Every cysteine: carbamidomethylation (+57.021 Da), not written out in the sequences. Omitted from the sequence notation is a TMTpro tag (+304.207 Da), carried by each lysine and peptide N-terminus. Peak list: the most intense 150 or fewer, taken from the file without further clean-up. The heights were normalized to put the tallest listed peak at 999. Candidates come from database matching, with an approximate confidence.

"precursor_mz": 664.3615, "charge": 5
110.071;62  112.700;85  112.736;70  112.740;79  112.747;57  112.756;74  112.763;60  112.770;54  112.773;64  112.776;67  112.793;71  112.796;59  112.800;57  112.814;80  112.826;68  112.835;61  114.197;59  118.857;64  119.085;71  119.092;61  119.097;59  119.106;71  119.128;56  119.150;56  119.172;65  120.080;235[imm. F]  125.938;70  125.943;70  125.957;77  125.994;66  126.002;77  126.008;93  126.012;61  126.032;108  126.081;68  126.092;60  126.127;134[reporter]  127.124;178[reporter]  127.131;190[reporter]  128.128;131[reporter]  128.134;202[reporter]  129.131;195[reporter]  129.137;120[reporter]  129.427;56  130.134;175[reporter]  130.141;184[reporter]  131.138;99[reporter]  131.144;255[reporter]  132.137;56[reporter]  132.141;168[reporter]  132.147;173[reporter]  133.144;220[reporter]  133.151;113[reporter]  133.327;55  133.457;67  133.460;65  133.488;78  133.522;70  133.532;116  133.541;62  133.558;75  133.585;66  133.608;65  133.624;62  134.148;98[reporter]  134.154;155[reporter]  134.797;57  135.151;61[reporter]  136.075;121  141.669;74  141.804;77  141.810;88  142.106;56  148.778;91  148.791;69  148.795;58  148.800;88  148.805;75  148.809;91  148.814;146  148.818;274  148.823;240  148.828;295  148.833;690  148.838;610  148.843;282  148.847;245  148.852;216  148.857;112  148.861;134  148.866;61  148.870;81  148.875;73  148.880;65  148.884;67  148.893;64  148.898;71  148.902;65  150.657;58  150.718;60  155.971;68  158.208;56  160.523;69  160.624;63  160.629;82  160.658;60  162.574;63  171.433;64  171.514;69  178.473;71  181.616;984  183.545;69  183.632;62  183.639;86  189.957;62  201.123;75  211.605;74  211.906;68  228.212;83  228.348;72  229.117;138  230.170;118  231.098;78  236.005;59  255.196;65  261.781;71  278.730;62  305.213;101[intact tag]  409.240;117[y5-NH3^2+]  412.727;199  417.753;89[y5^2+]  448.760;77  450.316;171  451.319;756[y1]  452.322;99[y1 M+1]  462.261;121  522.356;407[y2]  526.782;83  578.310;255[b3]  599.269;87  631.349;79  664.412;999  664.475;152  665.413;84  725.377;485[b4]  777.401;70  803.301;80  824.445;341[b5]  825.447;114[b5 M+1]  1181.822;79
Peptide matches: {"SADFVVEAIGTEVGTLGFSIEGPSQAK": "uncertain"}
Observed mass: 3316.771 Da

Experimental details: The sample analysed here came from Homo sapiens. Sample conditions: strain: RPE1; material: cells; tmt mix: wild type and Cdh1 mutant, barasertib and untreated. The enzyme used for digestion was trypsin. Instrument: Orbitrap Eclipse, HCD.